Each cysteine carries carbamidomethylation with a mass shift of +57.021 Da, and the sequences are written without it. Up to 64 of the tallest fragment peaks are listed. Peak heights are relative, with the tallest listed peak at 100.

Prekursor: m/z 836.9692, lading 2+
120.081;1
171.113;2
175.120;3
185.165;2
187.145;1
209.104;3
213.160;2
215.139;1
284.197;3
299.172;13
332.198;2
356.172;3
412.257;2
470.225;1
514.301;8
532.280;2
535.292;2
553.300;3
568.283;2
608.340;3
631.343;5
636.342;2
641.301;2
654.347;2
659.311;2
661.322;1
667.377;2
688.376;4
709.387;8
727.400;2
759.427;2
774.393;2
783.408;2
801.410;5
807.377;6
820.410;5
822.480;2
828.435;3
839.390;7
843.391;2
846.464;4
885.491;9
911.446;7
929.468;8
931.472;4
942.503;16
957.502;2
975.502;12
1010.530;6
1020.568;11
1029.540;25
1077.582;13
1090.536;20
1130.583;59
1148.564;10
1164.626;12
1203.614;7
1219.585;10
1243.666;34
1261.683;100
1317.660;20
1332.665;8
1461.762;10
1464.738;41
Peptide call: VAQLPSGPTLTFQVSK
Assignment confidence: very high
PTMs: none
Formula: C76H125N19O23
Monoisotopic mass: 1671.9196 Da
Matched intensity: 34%
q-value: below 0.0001
Observed mass: 1671.924 Da
Assignments:
m/z 1261.683: y12+
m/z 1243.666: y12-H2O+
m/z 299.172: b3+
m/z 1164.626: y11+
m/z 1020.568: y9+
m/z 709.387: y6+
m/z 631.343: y12++
m/z 608.340: y5+
m/z 553.300: internal-PSGPTL
m/z 822.480: y7+
m/z 171.113: b2+
m/z 412.257: b4+
m/z 636.342: b7-NH3+
m/z 120.081: imm(F)
Further peaks fit a co-eluting peptide: AHFNLDESGVLSLDR, charge 2, m/z 836.92; its peaks: y1+ 175.120, b2+ 209.104, b3+ 356.172, y8+ 846.464, y10+ 1090.536, y11+ 1203.614, y12+ 1317.660, y13+ 1464.738

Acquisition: The study covers Homo sapiens and Toxoplasma gondii RH. The proteins were cleaved with trypsin. Note that the instrument was Q Exactive HF.